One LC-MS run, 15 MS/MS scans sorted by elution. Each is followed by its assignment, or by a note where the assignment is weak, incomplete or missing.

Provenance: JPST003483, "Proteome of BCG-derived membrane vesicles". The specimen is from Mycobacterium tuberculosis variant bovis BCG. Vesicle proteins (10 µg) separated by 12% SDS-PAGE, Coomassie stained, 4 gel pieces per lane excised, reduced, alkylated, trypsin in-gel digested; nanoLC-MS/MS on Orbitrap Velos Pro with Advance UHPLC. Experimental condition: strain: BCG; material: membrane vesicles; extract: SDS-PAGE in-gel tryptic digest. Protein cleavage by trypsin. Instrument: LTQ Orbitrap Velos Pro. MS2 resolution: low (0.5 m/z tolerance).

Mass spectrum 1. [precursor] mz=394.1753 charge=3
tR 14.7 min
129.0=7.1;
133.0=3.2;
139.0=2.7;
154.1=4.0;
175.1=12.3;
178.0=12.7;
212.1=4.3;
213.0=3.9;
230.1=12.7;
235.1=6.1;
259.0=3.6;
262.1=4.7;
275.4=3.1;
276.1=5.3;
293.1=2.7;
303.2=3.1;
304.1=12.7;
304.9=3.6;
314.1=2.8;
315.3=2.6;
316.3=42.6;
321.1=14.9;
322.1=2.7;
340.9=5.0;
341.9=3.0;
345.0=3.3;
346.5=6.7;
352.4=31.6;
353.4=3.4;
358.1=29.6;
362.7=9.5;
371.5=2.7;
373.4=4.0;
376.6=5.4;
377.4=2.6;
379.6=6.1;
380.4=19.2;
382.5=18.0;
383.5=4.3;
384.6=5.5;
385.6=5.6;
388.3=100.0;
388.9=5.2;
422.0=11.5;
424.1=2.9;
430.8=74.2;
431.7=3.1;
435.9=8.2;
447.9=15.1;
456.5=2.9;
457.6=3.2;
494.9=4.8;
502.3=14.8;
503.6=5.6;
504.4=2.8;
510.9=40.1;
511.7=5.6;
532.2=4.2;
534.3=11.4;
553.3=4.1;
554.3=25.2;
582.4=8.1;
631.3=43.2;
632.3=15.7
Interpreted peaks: 175.1 (y1 +R); 534.3 (y4 +ESE(me)); 631.3 (y5 +P); 316.3 (y5(2+)); 380.4 (y6(2+) +K); 430.8 (y7(2+) +T); 510.9 (y8(2+) +C(cam)); 321.1 (b2 +C(cam)C(cam)); 422.0 (b3 +T); 293.1 (a2); 388.3 (prec-H2O(3+)); 632.3 (y5 isotope)
Proposed sequence: C(cam)C(cam)TKPESE(me)R
Certainty: low
Other candidates: C(cam)C(cam)TKPE(me)SER (low)
Localization is not certain.
Source protein: Albumin (ALB, P02769)
Location: 460-468

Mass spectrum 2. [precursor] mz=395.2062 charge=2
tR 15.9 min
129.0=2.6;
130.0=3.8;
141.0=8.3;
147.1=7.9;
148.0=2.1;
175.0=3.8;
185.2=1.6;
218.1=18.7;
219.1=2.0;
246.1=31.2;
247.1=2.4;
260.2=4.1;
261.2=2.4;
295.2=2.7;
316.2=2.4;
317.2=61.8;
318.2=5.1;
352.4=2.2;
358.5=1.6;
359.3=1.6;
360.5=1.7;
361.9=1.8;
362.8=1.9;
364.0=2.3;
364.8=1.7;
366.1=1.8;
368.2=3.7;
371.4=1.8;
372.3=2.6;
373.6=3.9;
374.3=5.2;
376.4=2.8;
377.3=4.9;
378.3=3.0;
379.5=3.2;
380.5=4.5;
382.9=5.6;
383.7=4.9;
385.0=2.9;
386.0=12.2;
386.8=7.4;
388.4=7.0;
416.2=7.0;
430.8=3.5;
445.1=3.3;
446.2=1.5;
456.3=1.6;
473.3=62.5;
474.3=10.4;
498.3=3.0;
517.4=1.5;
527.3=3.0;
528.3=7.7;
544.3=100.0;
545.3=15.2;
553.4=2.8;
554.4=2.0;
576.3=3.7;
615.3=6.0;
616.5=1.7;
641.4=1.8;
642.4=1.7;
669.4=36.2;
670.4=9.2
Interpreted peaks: 175.0 (y1 +R); 416.2 (y4 +VAA); 473.3 (y5 +G); 544.3 (y6 +A); 527.3 (y6-NH3); 147.1 (a1); 218.1 (a2); 246.1 (b2 or y2); 317.2 (y3 or b3); 386.0 (prec-H2O(2+)); 474.3 (y5 isotope); 545.3 (y6 isotope)
Proposed sequence: C(pam)AAGVAAR
Certainty: medium

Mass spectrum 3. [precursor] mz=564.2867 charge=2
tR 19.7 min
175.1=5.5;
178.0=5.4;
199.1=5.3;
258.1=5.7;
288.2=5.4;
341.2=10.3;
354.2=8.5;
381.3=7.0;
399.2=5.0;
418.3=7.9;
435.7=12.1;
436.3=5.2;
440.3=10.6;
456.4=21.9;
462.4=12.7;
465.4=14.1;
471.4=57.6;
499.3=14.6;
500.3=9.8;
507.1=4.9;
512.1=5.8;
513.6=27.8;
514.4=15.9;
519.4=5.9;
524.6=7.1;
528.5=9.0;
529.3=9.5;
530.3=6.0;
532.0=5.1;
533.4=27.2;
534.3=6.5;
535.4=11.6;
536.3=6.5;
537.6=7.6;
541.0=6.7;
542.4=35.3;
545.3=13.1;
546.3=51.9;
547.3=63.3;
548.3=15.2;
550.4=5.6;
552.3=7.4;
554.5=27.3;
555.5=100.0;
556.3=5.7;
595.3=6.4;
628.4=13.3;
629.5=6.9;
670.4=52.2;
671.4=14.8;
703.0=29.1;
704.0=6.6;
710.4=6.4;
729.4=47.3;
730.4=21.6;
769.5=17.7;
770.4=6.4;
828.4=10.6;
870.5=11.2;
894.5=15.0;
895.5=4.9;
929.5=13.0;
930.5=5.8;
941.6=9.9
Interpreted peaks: 418.3 (y4); 533.4 (y5 +D); 670.4 (y6 +H); 769.5 (y7 +V); 870.5 (y8 +T); 941.6 (y9 +A); 471.4 (y9(2+)); 258.1 (b3 +GEA); 595.3 (b6 +TVH); 710.4 (b7 +D); 894.5 (b9 +AL); 341.2 (b4-H2O); 440.3 (b5-H2O); 555.5 (prec-H2O(2+)); 534.3 (y5 isotope); 671.4 (y6 isotope); 770.4 (y7 isotope); 895.5 (b9 isotope)
Proposed sequence: GEATVHDALSK
Certainty: high
Mods: none
Mass error: -2.7 ppm
Source protein: Dye-decolorizing peroxidase (dyp, I6Y4U9)
Location: 30-40
Order not fixed by the main ion series: G1-E2, A8-L9, S10-K11

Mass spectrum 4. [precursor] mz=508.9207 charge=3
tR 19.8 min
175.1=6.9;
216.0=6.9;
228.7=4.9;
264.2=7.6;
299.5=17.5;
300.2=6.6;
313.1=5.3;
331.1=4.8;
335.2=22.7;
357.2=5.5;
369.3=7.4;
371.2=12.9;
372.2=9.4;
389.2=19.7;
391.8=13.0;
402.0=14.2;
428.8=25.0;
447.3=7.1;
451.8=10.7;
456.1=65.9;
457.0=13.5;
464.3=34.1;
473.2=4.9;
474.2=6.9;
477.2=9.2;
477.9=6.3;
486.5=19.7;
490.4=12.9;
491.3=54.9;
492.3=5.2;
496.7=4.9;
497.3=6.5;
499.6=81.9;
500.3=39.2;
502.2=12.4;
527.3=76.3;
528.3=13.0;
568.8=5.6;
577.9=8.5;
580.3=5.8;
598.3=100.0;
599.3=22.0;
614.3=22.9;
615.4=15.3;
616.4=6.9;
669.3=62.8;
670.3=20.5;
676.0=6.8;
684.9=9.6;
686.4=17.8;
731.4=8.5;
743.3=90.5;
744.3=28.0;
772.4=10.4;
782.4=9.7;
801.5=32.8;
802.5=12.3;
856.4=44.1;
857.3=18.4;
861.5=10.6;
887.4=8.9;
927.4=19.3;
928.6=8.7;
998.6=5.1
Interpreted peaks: 175.1 (y1 +R); 369.3 (y2 +H(cam)); 228.7 (y3(2+) +S); 527.3 (y4 +A); 264.2 (y4(2+)); 598.3 (y5 +A); 669.3 (y6 +A); 335.2 (y6(2+)); 782.4 (y7 +L); 391.8 (y7(2+)); 577.9 (y10(2+) +QDE); 684.9 (y12(2+) +VD); 371.2 (b3 +RVD); 614.3 (b5 +QD); 743.3 (b6 +E); 856.4 (b7 +L); 428.8 (b7(2+)); 927.4 (b8 +A); 464.3 (b8(2+)); 998.6 (b9 +A); 499.6 (b9(2+)); 580.3 (y5-H2O); 447.3 (y8-H2O(2+)); 568.8 (y10-H2O(2+)); 456.1 (y3 or y8(2+)); 528.3 (y4 isotope); 599.3 (y5 isotope); 670.3 (y6 isotope); 744.3 (b6 isotope); 857.3 (b7 isotope); 928.6 (b8 isotope)
Proposed sequence: RVDQDELAAASH(cam)R
Certainty: fairly high
Mods: carbamidomethylation on H12
Mass error: -2.5 ppm
Order not fixed by the main ion series: V2-D3, Q4-D5

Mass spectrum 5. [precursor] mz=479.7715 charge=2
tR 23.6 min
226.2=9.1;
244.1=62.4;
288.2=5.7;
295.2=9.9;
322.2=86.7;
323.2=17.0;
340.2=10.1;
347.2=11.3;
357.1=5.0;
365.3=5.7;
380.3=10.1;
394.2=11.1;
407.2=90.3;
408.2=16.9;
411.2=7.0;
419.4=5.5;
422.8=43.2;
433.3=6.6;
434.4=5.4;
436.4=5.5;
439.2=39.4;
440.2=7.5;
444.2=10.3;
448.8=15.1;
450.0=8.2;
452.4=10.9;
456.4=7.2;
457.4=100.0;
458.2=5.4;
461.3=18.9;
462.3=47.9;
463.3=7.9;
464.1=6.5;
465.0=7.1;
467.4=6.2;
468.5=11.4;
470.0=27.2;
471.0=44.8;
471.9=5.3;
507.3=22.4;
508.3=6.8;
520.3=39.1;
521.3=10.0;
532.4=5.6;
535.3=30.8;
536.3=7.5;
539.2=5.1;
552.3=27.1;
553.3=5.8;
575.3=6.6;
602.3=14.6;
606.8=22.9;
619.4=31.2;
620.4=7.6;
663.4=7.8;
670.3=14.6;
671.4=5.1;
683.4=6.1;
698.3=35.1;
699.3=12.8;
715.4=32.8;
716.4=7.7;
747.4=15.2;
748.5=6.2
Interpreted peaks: 244.1 (y2 +PK); 407.2 (y3 +Y); 520.3 (y4 +I); 619.4 (y5 +V); 747.4 (y6 +Q); 422.8 (y7(2+) +P); 340.2 (b3 +(cam)-GPQ); 439.2 (b4 +V); 552.3 (b5 +I); 715.4 (b6 +Y); 226.2 (y2-H2O); 602.3 (y5-NH3); 322.2 (b3-H2O); 535.3 (b5-NH3); 698.3 (b6-NH3); 411.2 (a4); 471.0 (prec-H2O(2+)); 408.2 (y3 isotope); 440.2 (b4 isotope); 521.3 (y4 isotope); 536.3 (b5-NH3 isotope); 553.3 (b5 isotope); 620.4 (y5 isotope); 699.3 (b6-NH3 isotope); 716.4 (b6 isotope); 748.5 (y6 isotope)
Proposed sequence: (cam)-GPQVIYPK
Certainty: medium

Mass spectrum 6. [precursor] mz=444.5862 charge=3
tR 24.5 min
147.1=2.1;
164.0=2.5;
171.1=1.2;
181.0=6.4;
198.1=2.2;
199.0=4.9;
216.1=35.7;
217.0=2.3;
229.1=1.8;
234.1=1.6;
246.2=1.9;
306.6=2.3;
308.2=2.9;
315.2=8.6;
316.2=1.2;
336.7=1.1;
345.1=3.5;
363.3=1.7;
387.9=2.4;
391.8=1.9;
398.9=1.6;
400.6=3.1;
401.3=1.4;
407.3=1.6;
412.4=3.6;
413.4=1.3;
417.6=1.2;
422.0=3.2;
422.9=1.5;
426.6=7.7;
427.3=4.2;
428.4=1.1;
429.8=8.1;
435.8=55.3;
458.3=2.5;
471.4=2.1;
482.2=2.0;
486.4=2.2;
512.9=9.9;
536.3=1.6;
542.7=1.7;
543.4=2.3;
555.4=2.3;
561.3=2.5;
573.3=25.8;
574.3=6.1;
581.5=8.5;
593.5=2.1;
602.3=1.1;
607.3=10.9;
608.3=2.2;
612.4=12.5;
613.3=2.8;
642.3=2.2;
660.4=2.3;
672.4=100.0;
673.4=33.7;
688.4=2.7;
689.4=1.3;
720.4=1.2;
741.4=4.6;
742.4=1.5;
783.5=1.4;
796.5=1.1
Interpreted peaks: 147.1 (y1 +K); 555.4 (y5); 612.4 (y6 +G); 306.6 (y6(2+)); 512.9 (y10(2+)); 581.5 (y11(2+) +H); 308.2 (b2 +(cam)-IH); 607.3 (b5 +VEA); 486.4 (b9(2+)); 593.5 (b11(2+) +LT); 608.3 (b5 isotope); 613.3 (y6 isotope)
Proposed sequence: (cam)-IHVEALGGHLTK
Certainty: very low

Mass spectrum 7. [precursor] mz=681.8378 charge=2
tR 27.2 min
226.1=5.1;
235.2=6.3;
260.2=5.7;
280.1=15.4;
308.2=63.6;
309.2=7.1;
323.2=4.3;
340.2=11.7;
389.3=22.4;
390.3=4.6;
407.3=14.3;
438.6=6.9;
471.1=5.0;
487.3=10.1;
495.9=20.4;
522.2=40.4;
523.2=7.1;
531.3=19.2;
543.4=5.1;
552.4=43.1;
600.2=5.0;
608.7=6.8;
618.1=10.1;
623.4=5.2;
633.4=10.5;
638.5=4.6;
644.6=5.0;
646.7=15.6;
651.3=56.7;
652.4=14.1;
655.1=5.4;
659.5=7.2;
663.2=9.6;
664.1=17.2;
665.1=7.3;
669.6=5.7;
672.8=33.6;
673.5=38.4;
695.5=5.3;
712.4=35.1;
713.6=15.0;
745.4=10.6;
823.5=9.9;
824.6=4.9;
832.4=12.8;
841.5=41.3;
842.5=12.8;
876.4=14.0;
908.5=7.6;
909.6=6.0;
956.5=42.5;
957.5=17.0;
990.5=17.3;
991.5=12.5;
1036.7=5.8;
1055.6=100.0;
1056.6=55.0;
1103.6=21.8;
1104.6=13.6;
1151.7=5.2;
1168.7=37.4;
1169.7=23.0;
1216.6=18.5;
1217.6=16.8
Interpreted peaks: 531.3 (y4); 745.4 (y6 +VD); 908.5 (y7 +Y); 1036.7 (y8 +Q); 1151.7 (y9 +D); 633.4 (y10(2+) +N); 618.1 (b5); 832.4 (b7 +VD); 1216.6 (b10 +LRD); 600.2 (b5-H2O); 672.8 (prec-H2O(2+)); 1217.6 (b10 isotope)
Proposed sequence: PNDQYVDLRDK
Certainty: fairly high
Mods: none
Mass error: +2.6 ppm
Source protein: Glutamine synthetase (glnA1, P9WN39)
Location: 191-201
Order not fixed by the main ion series: V6-D7, L8-D10

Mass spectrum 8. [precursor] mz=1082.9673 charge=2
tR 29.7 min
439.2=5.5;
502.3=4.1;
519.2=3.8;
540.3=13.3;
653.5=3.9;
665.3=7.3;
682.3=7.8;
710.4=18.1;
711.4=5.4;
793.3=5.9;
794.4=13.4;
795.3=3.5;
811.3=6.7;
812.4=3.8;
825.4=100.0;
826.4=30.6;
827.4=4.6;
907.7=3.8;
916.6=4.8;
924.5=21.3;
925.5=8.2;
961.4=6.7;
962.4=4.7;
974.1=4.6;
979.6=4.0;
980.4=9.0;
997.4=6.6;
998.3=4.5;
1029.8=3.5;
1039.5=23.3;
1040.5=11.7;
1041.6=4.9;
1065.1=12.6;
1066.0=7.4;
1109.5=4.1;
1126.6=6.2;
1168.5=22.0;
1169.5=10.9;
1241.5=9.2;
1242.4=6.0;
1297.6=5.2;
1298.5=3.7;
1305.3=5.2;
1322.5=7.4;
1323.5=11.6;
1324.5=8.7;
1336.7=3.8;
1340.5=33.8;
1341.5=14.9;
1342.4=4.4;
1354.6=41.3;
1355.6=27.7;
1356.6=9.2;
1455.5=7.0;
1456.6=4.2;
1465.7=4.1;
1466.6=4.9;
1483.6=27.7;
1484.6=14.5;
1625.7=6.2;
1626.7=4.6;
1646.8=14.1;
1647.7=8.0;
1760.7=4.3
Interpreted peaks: 439.2 (y3 +TYR); 540.3 (y4 +T); 653.5 (y5 +L); 710.4 (y6 +G); 825.4 (y7 +N(deam)); 924.5 (y8 +V); 1039.5 (y9 +D); 1168.5 (y10 +E); 1297.6 (y11 +E); 1354.6 (y12 +G); 1483.6 (y13 +E); 1646.8 (y14 +Y); 1760.7 (y15 +N); 916.6 (y16(2+) +A); 974.1 (y17(2+) +D); 519.2 (b5); 682.3 (b6 +Y); 811.3 (b7 +E); 997.4 (b9 +GE); 1241.5 (b11 +ED); 1340.5 (b12 +V); 1455.5 (b13 +N(deam)); 1625.7 (b15 +GL); 1336.7 (y12-H2O); 1465.7 (y13-H2O); 1466.6 (y13-NH3); 502.3 (b5-NH3); 665.3 (b6-NH3); 793.3 (b7-H2O); 794.4 (b7-NH3); 980.4 (b9-NH3); 1109.5 (b10-NH3); 1322.5 (b12-H2O); 1323.5 (b12-NH3); 711.4 (y6 isotope); 795.3 (b7-NH3 isotope); 812.4 (b7 isotope); 826.4 (y7 isotope); 925.5 (y8 isotope); 998.3 (b9 isotope); 1040.5 (y9 isotope); 1169.5 (y10 isotope); 1242.4 (b11 isotope); 1298.5 (y11 isotope); 1324.5 (b12-NH3 isotope); 1341.5 (b12 isotope); 1355.6 (y12 isotope); 1456.6 (b13 isotope); 1484.6 (y13 isotope); 1626.7 (b15 isotope); 1647.7 (y14 isotope)
Proposed sequence: AFDANYEGEEDVN(deam)GLTTYR
Certainty: high
Mods: deamidation on N13
Mass error: -1.5 ppm
Order not fixed by the main ion series: A1-F2, T17-R19

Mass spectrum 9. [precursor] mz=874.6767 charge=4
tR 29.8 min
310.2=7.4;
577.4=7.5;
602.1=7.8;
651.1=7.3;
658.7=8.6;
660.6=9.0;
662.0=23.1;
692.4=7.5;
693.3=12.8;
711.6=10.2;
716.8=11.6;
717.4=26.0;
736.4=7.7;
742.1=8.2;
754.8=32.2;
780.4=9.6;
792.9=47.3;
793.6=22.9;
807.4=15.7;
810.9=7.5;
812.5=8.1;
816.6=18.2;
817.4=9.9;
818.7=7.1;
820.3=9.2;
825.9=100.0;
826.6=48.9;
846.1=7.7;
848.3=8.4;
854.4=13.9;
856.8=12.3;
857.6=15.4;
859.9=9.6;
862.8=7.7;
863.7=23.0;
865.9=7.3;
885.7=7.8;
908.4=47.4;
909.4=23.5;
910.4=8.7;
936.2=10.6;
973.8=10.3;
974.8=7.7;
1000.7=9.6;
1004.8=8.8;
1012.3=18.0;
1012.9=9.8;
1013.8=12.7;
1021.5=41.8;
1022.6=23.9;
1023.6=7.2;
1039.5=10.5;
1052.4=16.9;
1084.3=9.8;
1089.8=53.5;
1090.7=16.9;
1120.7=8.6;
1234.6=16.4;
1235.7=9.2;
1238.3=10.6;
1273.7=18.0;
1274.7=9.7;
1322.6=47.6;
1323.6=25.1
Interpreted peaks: 577.4 (y5); 692.4 (y6 +D); 807.4 (y7 +D); 908.4 (y8 +T); 1021.5 (y9 +I); 1120.7 (y10 +V); 1234.6 (y11 +N); 1012.9 (y19(2+)); 780.4 (y22(3+) +NAK); 818.7 (y23(3+) +D); 1089.8 (y30(3+)); 660.6 (b18(3+)); 1039.5 (b19(2+) +V); 754.8 (b21(3+) +AL); 792.9 (b22(3+) +N); 1238.3 (b23(2+) +V); 825.9 (b23(3+)); 863.7 (b24(3+) +I); 909.4 (y8 isotope); 1022.6 (y9 isotope); 1235.7 (y11 isotope)
Proposed sequence: TKLDDIELDDNAKPAN(deam)SHVALNVITDDDGTER
Certainty: very low
Other candidates: TKLDDIELDDN(deam)AKPANSHVALNVITDDDGTER (very low); TKLDDIELDDNAKPANSHVALNVITDDDGTER isolated at M+1 (very low)

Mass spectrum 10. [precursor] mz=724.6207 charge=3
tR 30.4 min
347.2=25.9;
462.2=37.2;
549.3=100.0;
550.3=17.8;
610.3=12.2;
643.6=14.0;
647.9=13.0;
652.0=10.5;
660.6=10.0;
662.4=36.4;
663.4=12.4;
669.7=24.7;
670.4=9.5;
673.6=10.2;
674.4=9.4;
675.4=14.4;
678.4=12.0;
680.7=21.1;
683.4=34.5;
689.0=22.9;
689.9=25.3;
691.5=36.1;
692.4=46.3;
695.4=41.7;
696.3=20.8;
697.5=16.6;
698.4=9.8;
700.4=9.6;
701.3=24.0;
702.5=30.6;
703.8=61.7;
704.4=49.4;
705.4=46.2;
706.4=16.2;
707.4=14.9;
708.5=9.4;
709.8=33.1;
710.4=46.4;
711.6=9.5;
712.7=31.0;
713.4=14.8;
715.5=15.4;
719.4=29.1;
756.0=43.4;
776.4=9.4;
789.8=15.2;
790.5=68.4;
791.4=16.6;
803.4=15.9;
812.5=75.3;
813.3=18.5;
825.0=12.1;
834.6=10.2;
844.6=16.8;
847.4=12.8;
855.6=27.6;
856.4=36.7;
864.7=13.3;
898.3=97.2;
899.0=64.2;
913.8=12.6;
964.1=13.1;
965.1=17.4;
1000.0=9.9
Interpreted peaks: 347.2 (y3 +TAR); 462.2 (y4 +D); 549.3 (y5 +S); 662.4 (y6 +L); 719.4 (y7 +G); 790.5 (y8 +A); 965.1 (y17(2+)); 610.3 (b11(2+)); 691.5 (b12(2+) +Y); 756.0 (b14(2+) +AG); 812.5 (b15(2+) +L); 964.1 (b18(2+) +SDT); 701.3 (y7-H2O); 803.4 (b15-H2O(2+)); 550.3 (y5 isotope); 663.4 (y6 isotope); 791.4 (y8 isotope)
Proposed sequence: DGAPLM(ox)YDETGYAGLSDTAR, carrying an iron(III) ion in place of three protons (+52.911 Da) at an undetermined site
Certainty: low

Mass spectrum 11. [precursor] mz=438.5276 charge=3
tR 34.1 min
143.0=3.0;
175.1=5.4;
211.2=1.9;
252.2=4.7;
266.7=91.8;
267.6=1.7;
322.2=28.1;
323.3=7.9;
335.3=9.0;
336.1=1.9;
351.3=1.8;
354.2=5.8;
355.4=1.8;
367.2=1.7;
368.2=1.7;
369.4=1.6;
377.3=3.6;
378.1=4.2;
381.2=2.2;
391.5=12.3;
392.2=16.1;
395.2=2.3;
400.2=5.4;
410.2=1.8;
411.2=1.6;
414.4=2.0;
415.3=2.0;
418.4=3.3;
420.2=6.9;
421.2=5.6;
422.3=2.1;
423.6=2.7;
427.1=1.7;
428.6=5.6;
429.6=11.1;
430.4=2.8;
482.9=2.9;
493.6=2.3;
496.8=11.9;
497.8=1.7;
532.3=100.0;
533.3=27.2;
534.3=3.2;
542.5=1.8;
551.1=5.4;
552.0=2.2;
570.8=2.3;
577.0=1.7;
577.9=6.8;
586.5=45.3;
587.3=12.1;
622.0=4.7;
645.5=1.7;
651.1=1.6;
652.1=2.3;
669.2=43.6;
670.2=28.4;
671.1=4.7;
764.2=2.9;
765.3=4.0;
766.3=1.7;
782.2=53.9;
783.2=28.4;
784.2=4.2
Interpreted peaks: 175.1 (y1 +R); 322.2 (y2 +F); 532.3 (y4 +PL); 266.7 (y4(2+)); 586.5 (y10(2+)); 143.0 (b2 +AA); 669.2 (b7); 335.3 (b7(2+)); 782.2 (b8 +L); 391.5 (b8(2+)); 496.8 (b10(2+) +PL); 764.2 (b8-H2O); 533.3 (y4 isotope); 783.2 (b8 isotope)
Proposed sequence: AAADSAELPLFR + an iron(III) ion in place of three protons (+52.911 Da) (site open)
Certainty: fairly high
Source protein: Enolase (eno, P9WNL1)
Location: 120-131

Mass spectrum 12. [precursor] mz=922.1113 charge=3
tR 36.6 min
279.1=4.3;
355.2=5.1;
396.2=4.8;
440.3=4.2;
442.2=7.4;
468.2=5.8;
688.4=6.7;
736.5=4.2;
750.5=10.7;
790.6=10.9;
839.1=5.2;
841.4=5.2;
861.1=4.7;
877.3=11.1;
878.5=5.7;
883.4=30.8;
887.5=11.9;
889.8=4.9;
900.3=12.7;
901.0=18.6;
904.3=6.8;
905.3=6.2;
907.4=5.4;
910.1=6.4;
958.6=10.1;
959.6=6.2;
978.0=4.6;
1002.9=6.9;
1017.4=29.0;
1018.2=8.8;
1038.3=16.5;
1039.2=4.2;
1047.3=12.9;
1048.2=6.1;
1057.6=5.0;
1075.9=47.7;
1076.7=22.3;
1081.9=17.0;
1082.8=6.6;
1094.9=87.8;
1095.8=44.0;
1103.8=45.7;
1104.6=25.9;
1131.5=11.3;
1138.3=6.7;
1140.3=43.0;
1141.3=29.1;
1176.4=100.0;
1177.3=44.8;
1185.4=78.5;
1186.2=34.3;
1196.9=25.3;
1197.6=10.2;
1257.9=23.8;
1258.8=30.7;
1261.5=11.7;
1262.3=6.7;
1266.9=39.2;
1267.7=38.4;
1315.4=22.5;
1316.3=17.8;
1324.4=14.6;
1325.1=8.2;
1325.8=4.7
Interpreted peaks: 396.2 (y3 +YDV); 1075.9 (y17(2+)); 1140.3 (y18(2+) +E); 1196.9 (y19(2+) +I); 1047.3 (b17(2+)); 1103.8 (b18(2+) +L); 1185.4 (b19(2+) +Y); 790.6 (b19(3+)); 1266.9 (b20(2+) +Y); 1324.4 (b21(2+) +D); 883.4 (b21(3+)); 355.2 (b3-H2O); 468.2 (b4-H2O); 907.4 (b8-H2O); 1315.4 (b21-H2O(2+)); 1038.3 (b9 or b17-H2O(2+)); 1261.5 (y20(2+) or y10-H2O)
Proposed sequence: ENEIEPVNIRPH(cam)PYEFALYYDV
Certainty: low
Other candidates: ENEIEPVNIRPHPYE(cam)FALYYDV (very low)
Localization is not certain.

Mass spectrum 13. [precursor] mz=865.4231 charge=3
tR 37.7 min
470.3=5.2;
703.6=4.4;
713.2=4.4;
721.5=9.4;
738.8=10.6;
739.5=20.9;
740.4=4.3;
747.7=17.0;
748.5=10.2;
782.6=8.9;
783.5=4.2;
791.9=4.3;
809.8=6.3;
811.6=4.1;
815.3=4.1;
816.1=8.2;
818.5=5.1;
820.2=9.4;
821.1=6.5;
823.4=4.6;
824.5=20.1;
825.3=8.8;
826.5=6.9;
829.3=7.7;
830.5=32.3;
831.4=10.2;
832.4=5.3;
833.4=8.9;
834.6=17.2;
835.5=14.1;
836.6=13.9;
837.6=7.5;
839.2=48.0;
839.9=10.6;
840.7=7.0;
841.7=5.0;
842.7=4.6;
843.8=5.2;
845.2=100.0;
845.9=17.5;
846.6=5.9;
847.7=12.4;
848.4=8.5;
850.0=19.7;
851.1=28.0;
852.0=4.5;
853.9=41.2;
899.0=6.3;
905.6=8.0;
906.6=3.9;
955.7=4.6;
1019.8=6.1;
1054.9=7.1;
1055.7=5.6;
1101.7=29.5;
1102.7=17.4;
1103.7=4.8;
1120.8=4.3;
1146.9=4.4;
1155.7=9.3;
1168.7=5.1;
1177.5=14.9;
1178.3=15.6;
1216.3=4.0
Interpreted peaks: 721.5 (y7); 834.6 (y8 +I); 905.6 (y9 +A); 1101.7 (y11 +PV); 1054.9 (y21(2+)); 1177.5 (y23(2+) +NM); 845.2 (b16(2+)); 470.3 (b4-NH3); 747.7 (b14(2+) or y15(2+)); 782.6 (y16-H2O(2+) or b7-NH3); 906.6 (y9 isotope); 1102.7 (y11 isotope)
Proposed sequence: QLNMAQIITSAGPDPVAITTESVGK with an iron(III) ion in place of three protons (+52.911 Da) (unlocalised)
Certainty: low

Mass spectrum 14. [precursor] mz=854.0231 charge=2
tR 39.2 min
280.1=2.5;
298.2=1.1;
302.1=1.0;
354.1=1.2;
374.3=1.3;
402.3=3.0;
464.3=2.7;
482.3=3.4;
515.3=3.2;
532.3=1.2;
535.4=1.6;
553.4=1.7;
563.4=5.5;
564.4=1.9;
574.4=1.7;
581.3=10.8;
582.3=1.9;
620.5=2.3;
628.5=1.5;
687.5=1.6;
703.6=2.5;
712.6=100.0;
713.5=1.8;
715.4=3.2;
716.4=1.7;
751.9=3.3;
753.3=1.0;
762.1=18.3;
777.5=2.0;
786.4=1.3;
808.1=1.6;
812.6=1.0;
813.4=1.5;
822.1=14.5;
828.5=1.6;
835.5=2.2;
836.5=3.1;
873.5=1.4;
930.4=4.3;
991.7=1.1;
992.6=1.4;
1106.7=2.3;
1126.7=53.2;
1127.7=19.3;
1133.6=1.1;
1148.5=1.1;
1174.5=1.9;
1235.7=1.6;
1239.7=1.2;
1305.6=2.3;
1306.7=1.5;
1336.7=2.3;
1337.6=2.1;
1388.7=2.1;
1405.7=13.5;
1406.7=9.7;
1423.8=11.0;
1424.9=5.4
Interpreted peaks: 930.4 (y10); 515.3 (y11(2+) +V); 1126.7 (y12 +P); 620.5 (y13(2+) +L); 1423.8 (y15 +PS); 712.6 (y15(2+)); 762.1 (y16(2+) +V); 581.3 (b6); 777.5 (b8 +PV); 1405.7 (y15-H2O); 703.6 (y15-H2O(2+)); 563.4 (b6-H2O); 564.4 (b6-H2O isotope); 582.3 (b6 isotope); 1127.7 (y12 isotope); 1406.7 (y15-H2O isotope); 1424.9 (y15 isotope)
Proposed sequence: LAVPSLPVGSVLTVGLGK
Certainty: high
Mods: none
Mass error: -1.5 ppm
Source protein: Probable cytosol aminopeptidase (pepA, P9WHT3)
Location: 79-96
Order not fixed by the main ion series: L1-A2, P4-S5, G9-K18

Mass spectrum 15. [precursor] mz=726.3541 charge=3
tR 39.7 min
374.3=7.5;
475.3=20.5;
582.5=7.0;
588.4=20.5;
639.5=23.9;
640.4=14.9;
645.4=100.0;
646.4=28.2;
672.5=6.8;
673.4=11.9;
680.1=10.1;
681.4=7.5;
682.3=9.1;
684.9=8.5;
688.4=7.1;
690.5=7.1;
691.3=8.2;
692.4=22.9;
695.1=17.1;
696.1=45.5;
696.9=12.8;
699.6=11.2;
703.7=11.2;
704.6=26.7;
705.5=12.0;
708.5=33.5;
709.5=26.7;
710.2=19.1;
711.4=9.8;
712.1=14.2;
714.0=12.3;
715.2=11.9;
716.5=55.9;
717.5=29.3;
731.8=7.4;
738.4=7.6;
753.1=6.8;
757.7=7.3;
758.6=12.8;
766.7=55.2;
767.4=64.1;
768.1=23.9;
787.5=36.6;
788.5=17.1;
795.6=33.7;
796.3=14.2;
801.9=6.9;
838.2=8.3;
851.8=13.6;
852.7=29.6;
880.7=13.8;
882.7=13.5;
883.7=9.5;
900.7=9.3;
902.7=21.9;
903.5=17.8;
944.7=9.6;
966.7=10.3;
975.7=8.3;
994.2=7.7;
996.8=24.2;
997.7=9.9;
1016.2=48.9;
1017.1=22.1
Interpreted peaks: 374.3 (y3 +QVK); 475.3 (y4 +T); 588.4 (y5 +I); 645.4 (y6 +G); 716.5 (y7 +A); 787.5 (y8 +A); 900.7 (y9 +L); 882.7 (y17(2+)); 996.8 (y19(2+) +DL); 639.5 (b12(2+)); 696.1 (b13(2+) +L); 766.7 (b15(2+) +AA); 795.6 (b16(2+) +G); 902.7 (b18(2+) +IT); 966.7 (b19(2+) +Q); 1016.2 (b20(2+) +V); 646.4 (y6 isotope); 717.5 (y7 isotope); 788.5 (y8 isotope)
Proposed sequence: GQDLGDPEIDALLAAGITQVK plus an iron(III) ion in place of three protons (+52.911 Da), site not determined
Certainty: fairly high
Source protein: DNA-directed RNA polymerase subunit beta' (rpoC, P9WGY7)
Location: 941-961